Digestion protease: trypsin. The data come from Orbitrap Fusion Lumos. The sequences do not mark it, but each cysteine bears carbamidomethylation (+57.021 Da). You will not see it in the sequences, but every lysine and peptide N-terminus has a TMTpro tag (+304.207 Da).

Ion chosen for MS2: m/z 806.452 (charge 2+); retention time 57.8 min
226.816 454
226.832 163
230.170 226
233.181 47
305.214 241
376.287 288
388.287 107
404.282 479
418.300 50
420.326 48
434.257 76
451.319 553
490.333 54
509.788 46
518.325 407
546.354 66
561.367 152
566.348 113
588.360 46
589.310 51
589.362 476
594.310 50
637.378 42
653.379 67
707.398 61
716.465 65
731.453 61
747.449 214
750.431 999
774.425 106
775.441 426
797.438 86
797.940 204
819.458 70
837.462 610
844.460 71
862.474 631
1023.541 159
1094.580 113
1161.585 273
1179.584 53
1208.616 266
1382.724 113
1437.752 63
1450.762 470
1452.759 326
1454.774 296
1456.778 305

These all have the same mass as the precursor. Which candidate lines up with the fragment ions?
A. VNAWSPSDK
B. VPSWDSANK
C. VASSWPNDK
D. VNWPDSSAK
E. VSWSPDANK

Choice A (VNAWSPSDK). Ion types: b and y; matched: 14 for A, 5 for B, 5 for C, 6 for D and 4 for E.

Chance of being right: 99%
Peak identities: [(305.21, "tag ion"), (376.29, "a1"), (404.28, "b1"), (451.32, "y1"), (490.33, "a2"), (518.33, "b2"), (561.37, "a3"), (566.35, "y2"), (589.36, "b3"), (653.38, "y3"), (747.45, "a4"), (750.43, "y4"), (775.44, "b4"), (797.94, "prec-17^2+"), (819.46, "y5-18"), (837.46, "y5"), (844.46, "b5-18"), (862.47, "b5"), (1023.54, "y6"), (1094.58, "y7"), (1161.59, "b8"), (1208.62, "y8")]